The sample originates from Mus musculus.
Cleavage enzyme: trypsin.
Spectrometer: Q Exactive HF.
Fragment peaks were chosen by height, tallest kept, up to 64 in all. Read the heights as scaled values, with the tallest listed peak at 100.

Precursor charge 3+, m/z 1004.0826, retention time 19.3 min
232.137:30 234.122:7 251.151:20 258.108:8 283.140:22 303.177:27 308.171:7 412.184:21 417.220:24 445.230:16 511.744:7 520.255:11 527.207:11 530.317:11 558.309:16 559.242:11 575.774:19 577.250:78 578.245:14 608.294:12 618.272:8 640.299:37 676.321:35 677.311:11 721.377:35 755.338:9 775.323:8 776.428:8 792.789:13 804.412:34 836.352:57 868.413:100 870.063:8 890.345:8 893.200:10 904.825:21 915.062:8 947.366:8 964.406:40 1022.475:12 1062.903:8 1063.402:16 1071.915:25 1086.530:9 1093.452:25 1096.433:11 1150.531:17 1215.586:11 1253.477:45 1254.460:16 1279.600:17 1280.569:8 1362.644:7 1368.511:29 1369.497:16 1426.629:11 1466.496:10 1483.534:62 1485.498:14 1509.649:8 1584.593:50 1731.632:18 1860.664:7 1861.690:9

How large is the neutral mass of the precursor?
It comes to 3009.226 Da, via (m/z − 1.00728) × 3.

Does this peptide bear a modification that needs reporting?
Yes. Reportable: oxidation on M7, deamidation on N14, carbamidomethylation on C16, carbamidomethylation on C19 and carbamidomethylation on C21.

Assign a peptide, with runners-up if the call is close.
LHGHLYM[+15.9949]PGQEFTN[+0.9840]DC[+57.0215]EQC[+57.0215]VC[+57.0215]NAGR (confident)

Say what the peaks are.
y_2: 232.137
b_2: 251.151
int(QE): 258.108
int(PGQ): 283.140
y_3: 303.177
b_3: 308.171
int(PGQE): 412.184
y_4: 417.220
b_4: 445.230
b_9++: 511.744
a_5: 530.317
b_5: 558.309
b_10++: 575.774
y_5: 577.250
b_11++: 640.299
y_6: 676.321
b_6: 721.377
b_13-H2O++: 755.338
y_13++: 792.789
b_7-CH4SO: 804.412
y_7: 836.352
b_7: 868.413
y_8-NH3: 947.366
y_8: 964.406
b_9: 1022.475
y_18-H2O++: 1062.903
y_18-NH3++: 1063.402
y_18++: 1071.915
y_9: 1093.452
b_10: 1150.531
b_11-CH4SO: 1215.586
y_10: 1253.477
b_11: 1279.600
y_11: 1368.511
b_12: 1426.629
y_12-NH3: 1466.496
y_12: 1483.534
y_13: 1584.593
y_14: 1731.632
y_15: 1860.664

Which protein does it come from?
Mucin-2 (Muc2, Q80Z19), residues 353 to 377.